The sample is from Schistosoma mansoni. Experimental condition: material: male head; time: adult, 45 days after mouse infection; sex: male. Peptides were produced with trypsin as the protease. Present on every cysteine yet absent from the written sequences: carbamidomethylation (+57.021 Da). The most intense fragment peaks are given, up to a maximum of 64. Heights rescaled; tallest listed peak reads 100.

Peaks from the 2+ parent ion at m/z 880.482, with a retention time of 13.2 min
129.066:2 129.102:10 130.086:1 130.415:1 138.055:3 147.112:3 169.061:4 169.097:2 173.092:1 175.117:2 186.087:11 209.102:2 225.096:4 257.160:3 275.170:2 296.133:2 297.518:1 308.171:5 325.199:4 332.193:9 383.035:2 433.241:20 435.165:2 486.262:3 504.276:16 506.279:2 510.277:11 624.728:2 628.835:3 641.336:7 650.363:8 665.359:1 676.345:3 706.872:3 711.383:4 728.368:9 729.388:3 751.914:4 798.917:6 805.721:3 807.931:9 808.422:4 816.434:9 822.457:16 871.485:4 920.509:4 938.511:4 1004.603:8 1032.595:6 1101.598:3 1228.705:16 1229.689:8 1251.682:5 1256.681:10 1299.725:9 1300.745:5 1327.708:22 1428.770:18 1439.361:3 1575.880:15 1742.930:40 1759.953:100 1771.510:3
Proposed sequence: GQPARPSKPISHATGQK (confidence 99%)
Modified residues: none
Chemical formula: C75H126N26O23
Intensity explained: 63%
Protein's organism: Schistosoma mansoni
Residues the ladder does not order: G1-Q2, P3-R5, P6-K8, P9-I10
Annotation: 129.102 = y1-H2O+, 130.086 = y1-NH3+, 147.112 = y1+, 169.061 = b2-NH3+, 186.087 = b2+, 257.160 = y2-H2O+, 275.170 = y2+, 296.133 = internal-SHA, 325.199 = internal-PAR, 332.193 = y3+, 433.241 = y4+, 486.262 = y5-H2O+, 504.276 = y5+, 510.277 = b5+, 641.336 = y6+, 676.345 = b7-H2O+, 728.368 = y7+, 798.917 = b16-NH3++, 822.457 = b8+, 871.485 = parent-H2O++, 938.511 = y9+, 1004.603 = a10+, 1032.595 = b10+, 1256.681 = b12+, 1299.725 = a13+, 1327.708 = b13+, 1428.770 = b14+, 1759.953 = parent+